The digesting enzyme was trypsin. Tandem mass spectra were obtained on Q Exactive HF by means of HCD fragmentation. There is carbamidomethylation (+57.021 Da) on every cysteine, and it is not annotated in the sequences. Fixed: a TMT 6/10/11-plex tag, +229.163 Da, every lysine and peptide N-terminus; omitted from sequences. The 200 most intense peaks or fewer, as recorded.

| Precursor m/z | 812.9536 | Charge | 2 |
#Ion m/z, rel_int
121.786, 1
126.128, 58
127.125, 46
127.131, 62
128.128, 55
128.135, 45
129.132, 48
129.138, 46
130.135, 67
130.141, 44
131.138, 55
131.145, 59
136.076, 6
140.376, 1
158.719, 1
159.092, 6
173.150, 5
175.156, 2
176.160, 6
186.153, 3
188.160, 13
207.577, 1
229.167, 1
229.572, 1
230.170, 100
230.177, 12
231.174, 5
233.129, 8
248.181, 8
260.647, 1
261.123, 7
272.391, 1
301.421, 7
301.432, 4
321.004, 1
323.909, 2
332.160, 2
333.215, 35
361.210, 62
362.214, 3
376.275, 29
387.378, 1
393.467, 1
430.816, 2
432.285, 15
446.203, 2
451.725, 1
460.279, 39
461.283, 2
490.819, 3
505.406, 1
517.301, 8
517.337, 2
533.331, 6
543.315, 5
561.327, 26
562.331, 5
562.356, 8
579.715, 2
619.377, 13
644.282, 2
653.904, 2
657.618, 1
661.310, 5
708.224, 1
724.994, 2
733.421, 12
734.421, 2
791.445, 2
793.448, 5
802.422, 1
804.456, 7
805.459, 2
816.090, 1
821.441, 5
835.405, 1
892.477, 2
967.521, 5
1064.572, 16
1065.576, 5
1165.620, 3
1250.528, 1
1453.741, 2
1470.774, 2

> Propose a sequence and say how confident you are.
1. MVTPYANGWK	0.99

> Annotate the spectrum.
reporter ion (126.128), reporter ion (127.125), reporter ion (127.131), reporter ion (128.128), reporter ion (128.135), reporter ion (129.132), reporter ion (129.138), reporter ion (130.135), reporter ion (130.141), reporter ion (131.138), reporter ion (131.145), Y immonium (136.076), W immonium (159.092), intact tag (230.170), intact tag iso1 (231.174), internal PY-CO (233.129), internal PY (261.123), internal PYA (332.160), a1 (333.215), b1 (361.210), b1 iso1 (362.214), y1 (376.275), a2 (432.285), internal PYAN (446.203), b2 (460.279), b2 iso1 (461.283), a3 (533.331), b3-H2O (543.315), b3 (561.327), b3 iso1 (562.331), y2 (562.356), y3 (619.377), y4 (733.421), y4 iso1 (734.421), a5 (793.448), y5 (804.456), y5 iso1 (805.459), b5 (821.441), b6 (892.477), y6 (967.521), y7 (1064.572), y7 iso1 (1065.576), y8 (1165.620)

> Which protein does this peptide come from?
RNA binding protein fox-1 homolog 2 (Rbfox2, Q8BP71), residues 264 to 273.

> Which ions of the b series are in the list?
b1, b2, b3, b5 and b6.